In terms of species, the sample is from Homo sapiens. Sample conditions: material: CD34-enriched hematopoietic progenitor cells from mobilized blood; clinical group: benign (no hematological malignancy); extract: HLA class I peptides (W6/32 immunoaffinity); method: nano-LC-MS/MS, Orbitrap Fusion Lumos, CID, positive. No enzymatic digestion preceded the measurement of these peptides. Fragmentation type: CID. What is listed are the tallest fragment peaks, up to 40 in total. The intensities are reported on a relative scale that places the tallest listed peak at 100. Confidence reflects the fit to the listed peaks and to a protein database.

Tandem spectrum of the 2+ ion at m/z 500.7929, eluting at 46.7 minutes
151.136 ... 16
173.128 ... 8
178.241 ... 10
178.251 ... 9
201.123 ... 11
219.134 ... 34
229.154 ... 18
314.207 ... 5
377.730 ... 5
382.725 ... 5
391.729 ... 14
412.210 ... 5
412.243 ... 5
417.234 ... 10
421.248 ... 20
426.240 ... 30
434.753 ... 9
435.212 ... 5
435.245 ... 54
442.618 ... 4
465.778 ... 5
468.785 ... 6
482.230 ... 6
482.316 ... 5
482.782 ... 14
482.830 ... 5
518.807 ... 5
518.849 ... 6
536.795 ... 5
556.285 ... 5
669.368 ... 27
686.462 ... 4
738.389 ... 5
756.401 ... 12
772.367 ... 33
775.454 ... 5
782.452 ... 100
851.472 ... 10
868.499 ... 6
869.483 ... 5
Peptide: GPRSASLLSL 85%
Mods: none
Molecular formula: C43H77N13O14
Precursor mass error: -0.0 ppm
Bond coverage: 4 of 9
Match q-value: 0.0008
From protein: G-protein-signaling modulator 3 (GPSM3, Q9Y4H4)
Residues: 51-60
Species: Homo sapiens
Order not fixed by the main ion series: G1-S6
Peak annotations:
b8	782.452
b9^2	435.245
y2	219.134
b9-H2O^2	426.240
b7	669.368
b8^2	391.729
y2-H2O	201.123
b9-H2O	851.472
b6	556.285
y3-H2O	314.207
b9	869.483
b8-H2O^2	382.725